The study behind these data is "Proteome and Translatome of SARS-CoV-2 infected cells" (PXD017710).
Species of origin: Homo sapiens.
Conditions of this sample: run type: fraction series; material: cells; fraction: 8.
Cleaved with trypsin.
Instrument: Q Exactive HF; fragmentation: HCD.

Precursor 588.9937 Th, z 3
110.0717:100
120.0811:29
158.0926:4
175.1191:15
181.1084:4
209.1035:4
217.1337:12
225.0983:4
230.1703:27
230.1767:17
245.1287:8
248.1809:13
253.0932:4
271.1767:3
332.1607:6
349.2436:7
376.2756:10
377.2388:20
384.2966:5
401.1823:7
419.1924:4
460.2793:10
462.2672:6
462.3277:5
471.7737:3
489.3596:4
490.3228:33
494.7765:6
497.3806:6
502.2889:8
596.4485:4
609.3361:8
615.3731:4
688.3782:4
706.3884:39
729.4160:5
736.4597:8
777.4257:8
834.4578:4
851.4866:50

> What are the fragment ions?
| m/z | ion |
|---|---|
| 175.1191 | y1 +R |
| 462.2672 | y4 +SSI |
| 609.3361 | y5 +F |
| 706.3884 | y6 +P |
| 777.4257 | y7 +A |
| 377.2388 | b1 +[TMT6plex]-F |
| 490.3228 | b2 +L |
| 736.4597 | b4 +VF |
| 851.4866 | b5 +D |
| 494.7765 | b6^2 +H |
| 158.0926 | y1-17 |
| 271.1767 | y2-17 |
| 688.3782 | y6-18 |
| 349.2436 | a1 |
| 462.3277 | a2 |
| 181.1084 | int HA-28 |
| 209.1035 | int HA |
| 217.1337 | int PF-28 |
| 225.0983 | int DH-28 |
| 245.1287 | int PF |
| 253.0932 | int DH |
| 332.1607 | int PFS |
| 419.1924 | int PFSS |
| 110.0717 | H immonium |
| 120.0811 | F immonium |
| 230.1703 | whole tag |

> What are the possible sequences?
#1 [TMT6plex]-FLVFDHAPFSSIR | very strong